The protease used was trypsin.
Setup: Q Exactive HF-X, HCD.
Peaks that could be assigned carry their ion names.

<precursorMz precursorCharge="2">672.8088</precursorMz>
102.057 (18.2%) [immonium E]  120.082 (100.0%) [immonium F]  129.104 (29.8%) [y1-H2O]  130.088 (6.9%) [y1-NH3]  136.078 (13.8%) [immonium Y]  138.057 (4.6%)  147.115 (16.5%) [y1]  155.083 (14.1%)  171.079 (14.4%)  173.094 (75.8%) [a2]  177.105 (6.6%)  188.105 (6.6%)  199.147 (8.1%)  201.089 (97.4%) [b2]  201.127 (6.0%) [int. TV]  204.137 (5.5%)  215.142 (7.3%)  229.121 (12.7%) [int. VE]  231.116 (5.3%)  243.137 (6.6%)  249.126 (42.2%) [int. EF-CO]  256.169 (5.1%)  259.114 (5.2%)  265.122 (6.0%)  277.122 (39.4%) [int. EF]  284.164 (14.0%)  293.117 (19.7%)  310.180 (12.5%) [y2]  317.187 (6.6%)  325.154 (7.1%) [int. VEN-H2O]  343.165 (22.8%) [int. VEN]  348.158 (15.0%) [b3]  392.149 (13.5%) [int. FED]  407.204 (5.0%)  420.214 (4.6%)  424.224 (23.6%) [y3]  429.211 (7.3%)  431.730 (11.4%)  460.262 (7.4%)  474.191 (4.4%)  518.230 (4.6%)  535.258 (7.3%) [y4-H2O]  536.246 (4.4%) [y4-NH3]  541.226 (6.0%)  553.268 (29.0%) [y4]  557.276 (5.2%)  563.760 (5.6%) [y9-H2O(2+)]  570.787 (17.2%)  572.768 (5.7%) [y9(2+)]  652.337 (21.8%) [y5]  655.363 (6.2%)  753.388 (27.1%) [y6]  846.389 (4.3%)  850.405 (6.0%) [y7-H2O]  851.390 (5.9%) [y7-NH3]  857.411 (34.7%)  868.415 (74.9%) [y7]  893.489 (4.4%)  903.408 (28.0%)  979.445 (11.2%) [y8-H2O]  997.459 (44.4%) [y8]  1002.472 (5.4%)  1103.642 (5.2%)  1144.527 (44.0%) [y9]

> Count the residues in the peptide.
It has 11 residues.

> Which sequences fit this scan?
AEFEDTVENYK
Estimated probability: 99%

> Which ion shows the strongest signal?
m/z 120.082 is assigned as immonium F, that is, the immonium ion of phenylalanine.